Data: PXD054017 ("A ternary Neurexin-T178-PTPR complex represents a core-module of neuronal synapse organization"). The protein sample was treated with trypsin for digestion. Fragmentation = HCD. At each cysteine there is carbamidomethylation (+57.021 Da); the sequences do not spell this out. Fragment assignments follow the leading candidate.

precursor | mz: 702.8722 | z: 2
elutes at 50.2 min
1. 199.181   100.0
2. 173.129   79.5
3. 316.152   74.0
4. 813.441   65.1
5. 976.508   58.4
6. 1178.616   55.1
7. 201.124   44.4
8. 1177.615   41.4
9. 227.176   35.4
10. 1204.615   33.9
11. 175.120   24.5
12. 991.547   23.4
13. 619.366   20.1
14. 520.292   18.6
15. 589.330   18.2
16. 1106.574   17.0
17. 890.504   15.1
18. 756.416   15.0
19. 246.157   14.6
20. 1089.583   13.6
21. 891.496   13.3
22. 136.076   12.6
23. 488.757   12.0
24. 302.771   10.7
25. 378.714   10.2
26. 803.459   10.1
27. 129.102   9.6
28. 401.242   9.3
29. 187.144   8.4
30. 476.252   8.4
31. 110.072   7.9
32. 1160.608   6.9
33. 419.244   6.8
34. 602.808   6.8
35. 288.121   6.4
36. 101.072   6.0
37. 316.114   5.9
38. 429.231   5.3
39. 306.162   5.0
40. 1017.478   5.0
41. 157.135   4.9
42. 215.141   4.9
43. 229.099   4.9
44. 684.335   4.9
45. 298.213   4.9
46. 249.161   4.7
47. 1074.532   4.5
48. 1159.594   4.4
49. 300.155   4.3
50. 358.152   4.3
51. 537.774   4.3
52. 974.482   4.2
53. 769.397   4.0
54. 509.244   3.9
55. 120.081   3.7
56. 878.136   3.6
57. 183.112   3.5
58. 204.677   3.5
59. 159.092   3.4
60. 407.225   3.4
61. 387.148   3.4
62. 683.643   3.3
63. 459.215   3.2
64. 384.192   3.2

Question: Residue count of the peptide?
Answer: The peptide is 12 residues long.

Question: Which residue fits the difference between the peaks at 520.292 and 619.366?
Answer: Gap: 99.074 | Match: valine (V) | Residue mass: 99.068

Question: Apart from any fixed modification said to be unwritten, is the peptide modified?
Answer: No.

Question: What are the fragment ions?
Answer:
175.120  y1
306.162  y2
419.244  y3
520.292  y4
619.366  y5
756.416  y6
378.714  y6²⁺
813.441  y7
407.225  y7²⁺
976.508  y8
488.757  y8²⁺
1089.583  y9
1204.615  y10
602.808  y10²⁺
201.124  b2
316.152  b3
429.231  b4
183.112  b2-H2O
173.129  a2
401.242  a4
187.144  internal TL-CO
215.141  internal TL
358.152  internal YGH
110.072  imm H
136.076  imm Y

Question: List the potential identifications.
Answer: TVDIYGHVTLMR
Reliability: 99%
Probably co-isolated: LIADTSTIITEAR (2+, m/z 702.39): b2 227.176, y2 246.157, b3 298.213, y5 589.330, y7 803.459, y9 991.547, y10 1106.574, y11 1177.615